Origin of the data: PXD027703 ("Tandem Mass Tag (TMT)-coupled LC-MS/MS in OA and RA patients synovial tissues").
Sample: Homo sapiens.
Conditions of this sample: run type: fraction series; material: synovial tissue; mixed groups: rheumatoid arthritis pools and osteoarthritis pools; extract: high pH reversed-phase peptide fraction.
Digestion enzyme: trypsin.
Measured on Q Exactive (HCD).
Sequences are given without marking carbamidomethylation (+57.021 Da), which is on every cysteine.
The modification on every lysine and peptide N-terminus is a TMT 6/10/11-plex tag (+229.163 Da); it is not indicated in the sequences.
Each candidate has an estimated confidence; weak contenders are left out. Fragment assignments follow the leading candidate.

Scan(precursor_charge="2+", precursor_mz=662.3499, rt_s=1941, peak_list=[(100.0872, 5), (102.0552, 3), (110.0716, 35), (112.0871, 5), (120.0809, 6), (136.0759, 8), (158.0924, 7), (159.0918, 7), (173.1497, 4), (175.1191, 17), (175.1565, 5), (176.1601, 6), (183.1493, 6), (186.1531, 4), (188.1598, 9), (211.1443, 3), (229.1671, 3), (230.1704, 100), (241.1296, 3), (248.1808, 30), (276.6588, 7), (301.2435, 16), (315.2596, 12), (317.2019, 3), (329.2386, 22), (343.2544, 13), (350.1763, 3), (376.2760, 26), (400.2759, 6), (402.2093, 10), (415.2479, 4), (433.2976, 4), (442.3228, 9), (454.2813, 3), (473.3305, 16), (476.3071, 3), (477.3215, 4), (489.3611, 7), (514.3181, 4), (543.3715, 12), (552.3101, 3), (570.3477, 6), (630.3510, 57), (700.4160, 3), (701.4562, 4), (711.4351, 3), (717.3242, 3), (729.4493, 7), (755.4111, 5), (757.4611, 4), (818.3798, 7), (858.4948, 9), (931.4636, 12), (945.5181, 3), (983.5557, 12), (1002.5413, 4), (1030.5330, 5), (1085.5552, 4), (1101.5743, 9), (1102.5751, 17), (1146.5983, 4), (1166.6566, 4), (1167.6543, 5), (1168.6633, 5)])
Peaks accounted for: {"102.0552": "imm(E)", "112.0871": "imm(R-NH3)", "158.0924": "y1-NH3", "159.0918": "imm(W)", "175.1191": "y1", "230.1704": "intact tag", "301.2435": "a1", "329.2386": "b1", "402.2093": "y4-CH4SO", "442.3228": "b2", "543.3715": "b3", "630.3510": "precursor-CH4SO++", "701.4562": "a4", "711.4351": "b4-H2O", "729.4493": "b4", "818.3798": "y7-CH4SO", "858.4948": "b5", "931.4636": "y8-CH4SO", "945.5181": "b6", "1002.5413": "b7"}
Ranking:
- VLTWESGM(+15.99)R, 99%
Chemical formula: C55[13C]4H95N14[15N]O17S | Mass error: -0.2 ppm | Explained intensity: 49% | Bond coverage: 8 of 8 | Protein: Collagen alpha-1(XII) chain (COL12A1, Q99715) | Organism: Homo sapiens